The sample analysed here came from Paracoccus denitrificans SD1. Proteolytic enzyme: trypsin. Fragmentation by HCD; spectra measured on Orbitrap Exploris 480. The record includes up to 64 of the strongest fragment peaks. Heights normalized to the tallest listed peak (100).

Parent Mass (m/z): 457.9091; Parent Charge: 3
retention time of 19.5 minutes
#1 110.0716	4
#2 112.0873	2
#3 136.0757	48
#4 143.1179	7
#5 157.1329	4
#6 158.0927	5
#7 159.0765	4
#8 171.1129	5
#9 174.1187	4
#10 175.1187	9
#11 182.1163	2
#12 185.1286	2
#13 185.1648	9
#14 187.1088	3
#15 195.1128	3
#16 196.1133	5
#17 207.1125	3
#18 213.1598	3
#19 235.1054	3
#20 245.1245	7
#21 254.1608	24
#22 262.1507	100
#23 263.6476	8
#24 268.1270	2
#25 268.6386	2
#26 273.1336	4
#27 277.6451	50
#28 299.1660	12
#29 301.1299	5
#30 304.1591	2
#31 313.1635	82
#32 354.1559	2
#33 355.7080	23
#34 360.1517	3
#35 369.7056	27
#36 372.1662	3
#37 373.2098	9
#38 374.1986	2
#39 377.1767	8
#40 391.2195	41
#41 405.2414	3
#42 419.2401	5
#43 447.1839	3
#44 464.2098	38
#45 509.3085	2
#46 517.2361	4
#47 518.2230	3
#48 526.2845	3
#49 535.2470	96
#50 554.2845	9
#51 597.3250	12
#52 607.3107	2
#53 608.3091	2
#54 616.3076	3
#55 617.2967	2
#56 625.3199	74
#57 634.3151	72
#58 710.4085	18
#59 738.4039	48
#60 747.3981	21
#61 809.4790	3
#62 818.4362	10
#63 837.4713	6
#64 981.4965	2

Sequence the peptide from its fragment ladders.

The precursor sits at m/z 457.9091 with charge 3+, so the neutral mass is 1370.705 Da.

From a start of water plus a proton (19.018), the y ions read from the C-terminal end:
y1 175.1187: +156.1009 = R
y2 262.1507: +87.0320 = S
y3 377.1767: +115.0260 = D
y4 464.2098: +87.0331 = S
y5 535.2470: +71.0372 = A
y6 634.3151: +99.0681 = V
y7 747.3981: +113.0830 = L/I
y8 818.4362: +71.0381 = A
y9 981.4965: +163.0603 = Y
MH+ minus the last y ion: 390.22 = a stretch that the mass alone does not identify

b ladder (N-terminus first), start = proton (1.007):
b2 254.1608: +253.1535 = a gap that may be P + R (this step gives no order)
b3 391.2195: +137.0587 = H
b4 554.2845: +163.0650 = Y
b5 625.3199: +71.0354 = A
b6 738.4039: +113.0840 = L/I
b7 837.4713: +99.0674 = V

From these steps alone: [gap 253.1535]HYALVASDSR. I and L are not distinguished.

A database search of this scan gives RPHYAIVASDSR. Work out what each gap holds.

RP accounts for the 253.1535 gap (calc. 253.154).
Total: 1370.705 Da calculated, 1370.705 Da from the precursor.

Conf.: confident
What each peak is: 262.15 = y2, 535.25 = y5, 313.16 = b5^2, 625.32 = b5, 634.32 = y6, 277.65 = b4^2, 738.40 = b6, 136.08 = Y immonium, 391.22 = b3, 464.21 = y4, 369.71 = b6^2, 254.16 = b2, 747.40 = y7, 710.41 = a6, 597.33 = a5, 818.44 = y8, 554.28 = b4, 175.12 = y1, 373.21 = b3-18, 185.16 = int IV-28, 377.18 = y3, 143.12 = int VA-28, 245.12 = y2-17, 837.47 = b7, 171.11 = int VA, 196.11 = b3^2, 301.13 = int HY, 419.24 = b7^2, 158.09 = y1-17, 110.07 = H immonium, 157.13 = int AI-28, 517.24 = y5-18, 159.08 = int AS, 273.13 = int HY-28, 213.16 = int IV, 187.11 = b3-18^2, 518.22 = y5-17, 809.48 = a7, 526.28 = a4, 235.11 = int YA, 447.18 = y4-17, 207.11 = int YA-28, 616.31 = y6-18, 372.17 = int HYA, 360.15 = y3-17, 981.50 = y9, 608.31 = y11^2, 374.20 = y7^2, 112.09 = R-17 immonium, 268.64 = b4-18^2, 185.13 = int AI, 304.16 = b5-18^2, 268.13 = y5^2, 607.31 = b5-18